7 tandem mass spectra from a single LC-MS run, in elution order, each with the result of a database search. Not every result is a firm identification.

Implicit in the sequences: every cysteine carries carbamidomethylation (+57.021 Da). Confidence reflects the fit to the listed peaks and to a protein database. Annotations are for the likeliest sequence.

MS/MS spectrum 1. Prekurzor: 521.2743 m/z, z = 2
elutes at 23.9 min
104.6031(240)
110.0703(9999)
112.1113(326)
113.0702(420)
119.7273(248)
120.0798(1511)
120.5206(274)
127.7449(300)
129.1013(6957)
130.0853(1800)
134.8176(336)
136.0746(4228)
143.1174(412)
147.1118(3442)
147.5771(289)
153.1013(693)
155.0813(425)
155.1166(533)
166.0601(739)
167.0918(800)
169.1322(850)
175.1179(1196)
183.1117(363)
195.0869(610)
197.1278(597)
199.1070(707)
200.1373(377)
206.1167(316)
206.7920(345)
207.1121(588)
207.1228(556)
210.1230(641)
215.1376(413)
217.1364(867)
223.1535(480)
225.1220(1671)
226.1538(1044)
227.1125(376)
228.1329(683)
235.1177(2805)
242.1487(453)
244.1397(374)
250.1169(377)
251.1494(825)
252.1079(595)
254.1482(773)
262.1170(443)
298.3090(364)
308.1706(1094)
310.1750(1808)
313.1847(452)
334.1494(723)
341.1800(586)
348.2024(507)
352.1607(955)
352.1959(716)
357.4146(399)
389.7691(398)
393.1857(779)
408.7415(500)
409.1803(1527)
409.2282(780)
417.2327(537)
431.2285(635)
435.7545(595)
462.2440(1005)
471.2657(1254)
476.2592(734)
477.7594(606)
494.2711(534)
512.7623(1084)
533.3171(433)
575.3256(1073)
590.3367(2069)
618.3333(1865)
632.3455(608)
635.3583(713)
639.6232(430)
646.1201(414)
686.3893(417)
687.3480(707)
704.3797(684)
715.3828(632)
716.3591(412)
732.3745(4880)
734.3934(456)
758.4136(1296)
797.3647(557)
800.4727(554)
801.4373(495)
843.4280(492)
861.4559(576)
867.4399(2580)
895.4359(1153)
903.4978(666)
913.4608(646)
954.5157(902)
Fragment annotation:
- y1, 147.1118
- y2, 310.1750
- y7, 954.5157
- y7(2+), 477.7594
- b2, 244.1397
- b4, 471.2657
- b5, 618.3333
- b6, 732.3745
- b7, 895.4359
- y1-H2O, 129.1013
- y1-NH3, 130.0853
- b2-NH3, 227.1125
- a5, 590.3367
- a6, 704.3797
- a7, 867.4399
- prec-NH3(2+), 512.7623
- imm F, 120.0798
- imm Y, 136.0746
Top hit: SRLNFNYK
Posterior probability: 0.85
Runners-up: none of these, 0.15
Molecular formula: C47H72N14O13; Organism: Flavobacterium johnsoniae; Order taken from the database: L3-N4

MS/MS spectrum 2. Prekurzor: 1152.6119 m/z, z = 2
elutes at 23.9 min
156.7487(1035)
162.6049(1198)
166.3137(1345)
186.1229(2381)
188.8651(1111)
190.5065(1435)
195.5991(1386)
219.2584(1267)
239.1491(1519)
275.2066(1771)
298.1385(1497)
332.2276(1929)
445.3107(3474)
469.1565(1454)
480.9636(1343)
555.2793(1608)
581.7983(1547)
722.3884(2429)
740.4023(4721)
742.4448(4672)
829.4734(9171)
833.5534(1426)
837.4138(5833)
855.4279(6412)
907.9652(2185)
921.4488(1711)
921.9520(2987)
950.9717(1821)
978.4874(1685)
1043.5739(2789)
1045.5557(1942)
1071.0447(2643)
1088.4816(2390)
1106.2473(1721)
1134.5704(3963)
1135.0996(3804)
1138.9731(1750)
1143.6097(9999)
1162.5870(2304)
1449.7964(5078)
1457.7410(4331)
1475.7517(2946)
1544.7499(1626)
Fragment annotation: none made
Top hit: no confident match

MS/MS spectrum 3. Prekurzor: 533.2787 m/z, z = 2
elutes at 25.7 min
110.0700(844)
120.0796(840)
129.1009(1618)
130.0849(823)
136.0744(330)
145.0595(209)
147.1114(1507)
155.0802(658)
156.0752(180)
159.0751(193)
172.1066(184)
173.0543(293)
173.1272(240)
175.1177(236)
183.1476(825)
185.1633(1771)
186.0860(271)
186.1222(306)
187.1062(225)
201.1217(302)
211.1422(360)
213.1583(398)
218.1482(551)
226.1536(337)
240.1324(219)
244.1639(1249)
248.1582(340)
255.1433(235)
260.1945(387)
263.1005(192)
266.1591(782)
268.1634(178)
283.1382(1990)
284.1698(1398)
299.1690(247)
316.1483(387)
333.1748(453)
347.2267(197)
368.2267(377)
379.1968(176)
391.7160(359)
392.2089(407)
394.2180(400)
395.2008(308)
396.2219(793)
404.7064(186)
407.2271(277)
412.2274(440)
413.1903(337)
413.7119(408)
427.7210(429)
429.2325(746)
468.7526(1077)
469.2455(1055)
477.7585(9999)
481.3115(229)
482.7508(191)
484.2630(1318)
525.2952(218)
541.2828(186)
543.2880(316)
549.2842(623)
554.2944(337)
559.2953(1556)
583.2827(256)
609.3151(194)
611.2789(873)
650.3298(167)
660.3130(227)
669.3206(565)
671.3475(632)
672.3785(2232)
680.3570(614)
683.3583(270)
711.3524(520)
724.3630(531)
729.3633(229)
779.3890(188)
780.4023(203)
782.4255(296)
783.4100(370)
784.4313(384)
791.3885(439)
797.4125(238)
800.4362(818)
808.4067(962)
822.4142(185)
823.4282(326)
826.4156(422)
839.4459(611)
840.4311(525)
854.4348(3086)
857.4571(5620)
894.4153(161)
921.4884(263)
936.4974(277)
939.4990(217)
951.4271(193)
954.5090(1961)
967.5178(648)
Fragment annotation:
- y1, 147.1114
- y2, 260.1945
- y5, 609.3151
- y6, 680.3570
- y7, 808.4067
- y7(2+), 404.7064
- b2, 159.0751
- y1-H2O, 129.1009
- y1-NH3, 130.0849
- y7-NH3, 791.3885
- b3-H2O, 240.1324
- imm Y, 136.0744
Top hit: ASVQAAYDIK
Posterior probability: 0.85
Runners-up: none of these, 0.15
Molecular formula: C47H76N12O16; Organism: Flavobacterium johnsoniae; Order taken from the database: A1-S2, A6-D8
Further peaks fit a co-eluting peptide: VLGKDFYPK (2+), giving b2 213.1583, y2 244.1639, y3 407.2271, y4 554.2944, y5 669.3206, y6 797.4125, b7 823.4282, y7 854.4348, y8 967.5178

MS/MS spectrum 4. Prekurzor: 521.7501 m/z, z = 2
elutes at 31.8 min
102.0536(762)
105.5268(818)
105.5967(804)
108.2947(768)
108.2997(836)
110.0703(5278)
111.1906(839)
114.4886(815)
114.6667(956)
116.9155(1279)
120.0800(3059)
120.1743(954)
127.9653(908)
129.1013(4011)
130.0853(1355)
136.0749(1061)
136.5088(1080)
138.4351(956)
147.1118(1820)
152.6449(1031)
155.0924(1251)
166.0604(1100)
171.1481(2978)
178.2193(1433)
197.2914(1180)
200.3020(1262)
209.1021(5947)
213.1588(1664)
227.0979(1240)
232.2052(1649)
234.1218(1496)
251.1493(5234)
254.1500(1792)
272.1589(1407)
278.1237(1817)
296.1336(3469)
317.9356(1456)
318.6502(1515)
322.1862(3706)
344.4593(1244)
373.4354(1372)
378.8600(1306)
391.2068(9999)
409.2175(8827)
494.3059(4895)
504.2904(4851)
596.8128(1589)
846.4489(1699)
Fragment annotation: none made
Top hit: no reliable match

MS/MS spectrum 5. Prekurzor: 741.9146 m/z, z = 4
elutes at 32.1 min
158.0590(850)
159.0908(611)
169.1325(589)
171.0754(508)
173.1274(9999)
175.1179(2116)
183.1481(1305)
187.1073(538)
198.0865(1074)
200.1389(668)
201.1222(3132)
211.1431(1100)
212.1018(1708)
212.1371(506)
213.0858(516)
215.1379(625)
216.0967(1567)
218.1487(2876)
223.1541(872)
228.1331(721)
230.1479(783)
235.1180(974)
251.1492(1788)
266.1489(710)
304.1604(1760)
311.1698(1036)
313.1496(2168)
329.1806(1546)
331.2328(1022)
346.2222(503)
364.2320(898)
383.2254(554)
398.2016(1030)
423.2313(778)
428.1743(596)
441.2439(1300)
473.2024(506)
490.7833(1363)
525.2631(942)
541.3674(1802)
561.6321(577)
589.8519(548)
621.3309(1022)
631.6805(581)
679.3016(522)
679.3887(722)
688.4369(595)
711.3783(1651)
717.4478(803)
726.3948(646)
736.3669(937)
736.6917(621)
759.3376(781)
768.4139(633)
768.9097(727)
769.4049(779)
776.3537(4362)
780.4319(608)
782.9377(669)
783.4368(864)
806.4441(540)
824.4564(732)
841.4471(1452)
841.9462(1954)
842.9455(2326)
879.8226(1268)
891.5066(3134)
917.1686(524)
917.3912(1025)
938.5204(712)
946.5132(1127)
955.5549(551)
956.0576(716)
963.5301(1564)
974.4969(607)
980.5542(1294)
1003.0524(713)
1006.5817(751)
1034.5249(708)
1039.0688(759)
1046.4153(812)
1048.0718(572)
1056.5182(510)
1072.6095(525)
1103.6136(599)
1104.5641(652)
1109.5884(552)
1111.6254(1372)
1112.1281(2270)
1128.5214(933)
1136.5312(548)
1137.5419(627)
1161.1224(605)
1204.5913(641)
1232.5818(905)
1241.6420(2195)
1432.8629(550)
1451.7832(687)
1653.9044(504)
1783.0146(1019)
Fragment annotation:
- y2, 218.1487
- y3, 331.2328
- y5, 541.3674
- y6, 688.4369
- y13, 1432.8629
- y16(2+), 891.5066
- y17(2+), 955.5549
- y20(2+), 1111.6254
- b2, 201.1222
- b3, 329.1806
- y2-H2O, 200.1389
- b3-H2O, 311.1698
- b4-H2O, 398.2016
- a2, 173.1274
- int(PNT), 313.1496
- int(DPNT), 428.1743
- int(PNTK), 441.2439
- y17(2+) iso1, 956.0576
- y20(2+) iso1, 1112.1281
Top hit: TVQSLVDPNTKPHDLARPGHIFPLIAK
Posterior probability: 0.90
Molecular formula: C135H218N38O37; Organism: Flavobacterium johnsoniae; Order taken from the database: T1-V2, S4-D7, P8-T10, P12-D14, L15-I21, P23-L24, A26-K27

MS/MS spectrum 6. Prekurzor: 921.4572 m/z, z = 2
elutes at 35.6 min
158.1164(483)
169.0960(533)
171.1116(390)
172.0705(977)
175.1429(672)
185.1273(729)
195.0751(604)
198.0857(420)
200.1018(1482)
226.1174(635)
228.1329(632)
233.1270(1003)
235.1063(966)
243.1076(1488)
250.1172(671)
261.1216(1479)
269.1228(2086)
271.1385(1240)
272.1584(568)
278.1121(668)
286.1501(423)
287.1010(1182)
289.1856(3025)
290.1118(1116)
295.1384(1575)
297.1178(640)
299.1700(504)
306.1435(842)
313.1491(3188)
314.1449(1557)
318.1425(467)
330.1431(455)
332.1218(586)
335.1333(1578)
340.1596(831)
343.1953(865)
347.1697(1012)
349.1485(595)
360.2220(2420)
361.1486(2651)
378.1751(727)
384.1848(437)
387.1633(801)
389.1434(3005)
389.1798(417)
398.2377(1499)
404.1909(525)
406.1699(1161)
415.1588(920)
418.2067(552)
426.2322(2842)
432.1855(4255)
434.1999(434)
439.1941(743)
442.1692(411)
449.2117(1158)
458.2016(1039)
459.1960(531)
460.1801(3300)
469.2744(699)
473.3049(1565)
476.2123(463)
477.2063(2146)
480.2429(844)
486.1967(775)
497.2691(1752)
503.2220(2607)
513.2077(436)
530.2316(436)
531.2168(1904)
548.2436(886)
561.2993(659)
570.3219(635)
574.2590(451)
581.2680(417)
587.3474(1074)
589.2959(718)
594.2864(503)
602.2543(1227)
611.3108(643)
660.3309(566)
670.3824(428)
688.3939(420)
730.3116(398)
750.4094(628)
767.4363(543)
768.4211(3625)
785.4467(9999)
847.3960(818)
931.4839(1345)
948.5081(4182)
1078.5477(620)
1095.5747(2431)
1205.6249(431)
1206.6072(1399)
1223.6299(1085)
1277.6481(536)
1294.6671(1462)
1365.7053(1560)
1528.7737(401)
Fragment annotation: none made
Top hit: no reliable match

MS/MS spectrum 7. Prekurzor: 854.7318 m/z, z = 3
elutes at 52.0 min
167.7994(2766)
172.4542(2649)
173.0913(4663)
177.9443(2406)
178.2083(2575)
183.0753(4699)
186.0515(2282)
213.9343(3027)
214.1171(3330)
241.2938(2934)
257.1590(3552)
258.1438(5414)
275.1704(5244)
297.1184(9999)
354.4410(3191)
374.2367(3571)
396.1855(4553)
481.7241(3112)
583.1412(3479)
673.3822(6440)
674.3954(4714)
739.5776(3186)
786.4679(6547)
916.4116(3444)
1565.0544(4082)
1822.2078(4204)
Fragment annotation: none made
Top hit: not identified

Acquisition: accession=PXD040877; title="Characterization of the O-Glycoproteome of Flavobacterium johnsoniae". Sample: Flavobacterium johnsoniae UW101. Recorded for this sample: strain: UW101; material: soluble fraction; extract: SDS-PAGE gel bands, trypsin digest. The proteins had been digested by trypsin. Spectra from Orbitrap Fusion Lumos.